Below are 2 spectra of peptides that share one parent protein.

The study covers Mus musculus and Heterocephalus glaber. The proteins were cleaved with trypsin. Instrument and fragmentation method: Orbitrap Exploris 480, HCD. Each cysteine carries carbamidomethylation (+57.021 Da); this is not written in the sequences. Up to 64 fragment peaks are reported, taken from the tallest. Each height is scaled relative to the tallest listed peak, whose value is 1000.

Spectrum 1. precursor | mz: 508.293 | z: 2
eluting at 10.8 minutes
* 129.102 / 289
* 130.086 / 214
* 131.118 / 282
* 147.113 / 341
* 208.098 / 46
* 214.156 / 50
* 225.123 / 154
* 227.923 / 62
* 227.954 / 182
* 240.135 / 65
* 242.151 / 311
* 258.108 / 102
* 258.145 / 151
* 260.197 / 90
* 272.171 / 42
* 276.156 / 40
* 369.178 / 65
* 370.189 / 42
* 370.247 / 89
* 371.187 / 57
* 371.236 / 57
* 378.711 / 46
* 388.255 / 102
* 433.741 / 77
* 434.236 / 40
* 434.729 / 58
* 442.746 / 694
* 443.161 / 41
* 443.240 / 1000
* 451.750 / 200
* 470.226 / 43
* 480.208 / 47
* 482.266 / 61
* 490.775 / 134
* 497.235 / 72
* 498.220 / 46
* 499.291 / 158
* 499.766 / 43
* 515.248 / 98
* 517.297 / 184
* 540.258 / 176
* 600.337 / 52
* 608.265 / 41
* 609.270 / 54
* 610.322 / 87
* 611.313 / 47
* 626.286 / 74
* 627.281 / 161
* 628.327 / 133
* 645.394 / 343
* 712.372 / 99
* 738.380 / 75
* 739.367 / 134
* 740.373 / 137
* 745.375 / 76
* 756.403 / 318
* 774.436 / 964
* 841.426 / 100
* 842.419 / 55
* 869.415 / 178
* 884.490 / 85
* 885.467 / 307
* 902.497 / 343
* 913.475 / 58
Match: IQEKEQIK (prob. 0.99)
Ions assigned: y1 (147.113) | y2 (260.197) | y3 (388.255) | y4 (517.297) | y5 (645.394) | y6 (774.436) | y7 (902.497) | y7 2+ (451.750) | b2 (242.151) | b4 (499.291) | b5 (628.327) | y1-H2O (129.102) | y1-NH3 (130.086) | y3-H2O (370.247) | y6-H2O 2+ (378.711) | y7-H2O (884.490) | y7-NH3 (885.467) | y7-H2O 2+ (442.746) | y7-NH3 2+ (443.240) | b2-NH3 (225.123) | b4-NH3 (482.266) | b5-H2O (610.322) | b6-H2O (738.380) | b6-NH3 (739.367) | b6-NH3 2+ (370.189) | a2 (214.156) | a5 (600.337) | int(EK-H2O) (240.135) | int(QE) (258.108) | int(EK) (258.145) | int(QEKE) (515.248)

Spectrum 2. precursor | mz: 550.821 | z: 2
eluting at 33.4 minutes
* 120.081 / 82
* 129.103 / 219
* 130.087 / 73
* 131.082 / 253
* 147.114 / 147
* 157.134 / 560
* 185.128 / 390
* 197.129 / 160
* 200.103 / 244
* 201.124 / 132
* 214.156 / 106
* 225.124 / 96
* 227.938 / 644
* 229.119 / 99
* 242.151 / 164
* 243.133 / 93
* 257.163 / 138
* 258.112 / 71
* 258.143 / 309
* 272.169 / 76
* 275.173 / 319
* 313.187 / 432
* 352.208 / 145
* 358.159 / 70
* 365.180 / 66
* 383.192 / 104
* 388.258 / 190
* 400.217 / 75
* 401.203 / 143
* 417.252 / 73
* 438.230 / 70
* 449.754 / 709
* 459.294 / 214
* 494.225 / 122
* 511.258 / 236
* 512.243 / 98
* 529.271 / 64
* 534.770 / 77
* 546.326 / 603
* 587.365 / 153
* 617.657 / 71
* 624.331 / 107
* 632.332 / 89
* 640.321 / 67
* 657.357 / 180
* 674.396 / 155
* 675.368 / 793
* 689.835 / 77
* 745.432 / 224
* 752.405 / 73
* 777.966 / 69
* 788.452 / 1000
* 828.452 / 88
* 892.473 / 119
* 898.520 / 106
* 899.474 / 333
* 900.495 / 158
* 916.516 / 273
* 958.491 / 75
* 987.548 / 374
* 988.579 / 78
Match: LAQLESALQK (prob. 0.99)
Ions assigned: y1 (147.114) | y2 (275.173) | y3 (388.258) | y4 (459.294) | y5 (546.326) | y6 (675.368) | y7 (788.452) | y8 (916.516) | y9 (987.548) | b2 (185.128) | b3 (313.187) | y1-H2O (129.103) | y1-NH3 (130.087) | y2-H2O (257.163) | y2-NH3 (258.143) | y6-H2O (657.357) | y8-H2O 2+ (449.754) | b6-H2O (624.331) | a2 (157.134) | int(AQ) (200.103) | int(QL-CO) (214.156) | int(LE-H2O) (225.124) | int(QL) (242.151) | int(LE) (243.133) | int(SALQ) (400.217) | int(LESA) (401.203)

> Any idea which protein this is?
Keratin, type II cytoskeletal 8 (Krt8, G5BJ39, Heterocephalus glaber).

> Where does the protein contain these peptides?
IQEKEQIK (91-98), LAQLESALQK (355-364).

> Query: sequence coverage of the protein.
Together they cover 18 out of 474 residues (4%).